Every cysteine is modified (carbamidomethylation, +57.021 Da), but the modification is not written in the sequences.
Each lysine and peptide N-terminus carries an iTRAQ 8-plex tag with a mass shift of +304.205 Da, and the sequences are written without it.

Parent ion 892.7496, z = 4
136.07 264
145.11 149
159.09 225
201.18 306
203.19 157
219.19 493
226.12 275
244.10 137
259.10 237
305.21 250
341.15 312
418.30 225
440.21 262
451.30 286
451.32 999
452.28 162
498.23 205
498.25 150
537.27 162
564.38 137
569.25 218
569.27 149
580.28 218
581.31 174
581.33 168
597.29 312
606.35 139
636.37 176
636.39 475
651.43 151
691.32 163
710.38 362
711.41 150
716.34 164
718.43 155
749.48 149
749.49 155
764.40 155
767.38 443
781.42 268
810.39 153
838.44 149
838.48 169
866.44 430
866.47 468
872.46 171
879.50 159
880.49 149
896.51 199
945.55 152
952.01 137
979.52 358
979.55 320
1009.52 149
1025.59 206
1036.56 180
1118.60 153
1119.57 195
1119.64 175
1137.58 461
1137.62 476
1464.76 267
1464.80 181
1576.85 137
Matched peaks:
451.32: y1 +K
636.39: y3 +GQ
749.48: y4 +L
1025.59: y6 +EF
1464.80: y10
452.28: b1 +F
581.33: b2 +E
710.38: b3 +E
767.38: b4 +G
866.44: b5 +V
979.55: b6 +I
1036.56: b7 +G
1137.62: b8 +T
1576.85: b12
341.15: int(PEN)
440.21: int(PENV)
569.25: int(PENVE)
Candidates:
1. FEEGVIGTPQLTDSLVIPENVEFLGQK 0.99
Formula: C148[13C]14H259N37[15N]2O50
Calculated mass: 3566.9333 Da
Precursor mass error: +10.1 ppm
Bonds covered: 14 of 26
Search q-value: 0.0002
Observed mass: 3566.969 Da
Order not shown by the fragments: P9-T12, D13-I17, P18-V21, E22-F23, G25-Q26

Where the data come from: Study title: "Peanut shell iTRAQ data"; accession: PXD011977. The sample was taken from Arachis hypogaea. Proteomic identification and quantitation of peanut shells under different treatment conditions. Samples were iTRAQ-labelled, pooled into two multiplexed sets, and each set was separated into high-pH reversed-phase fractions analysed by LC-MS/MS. The sample: run type: fraction series; material: shell; extract: high-pH reversed-phase peptide fraction; itraq channels: mixed treatment conditions. The proteins were cleaved with trypsin. Mass spectrometer: TripleTOF 5600.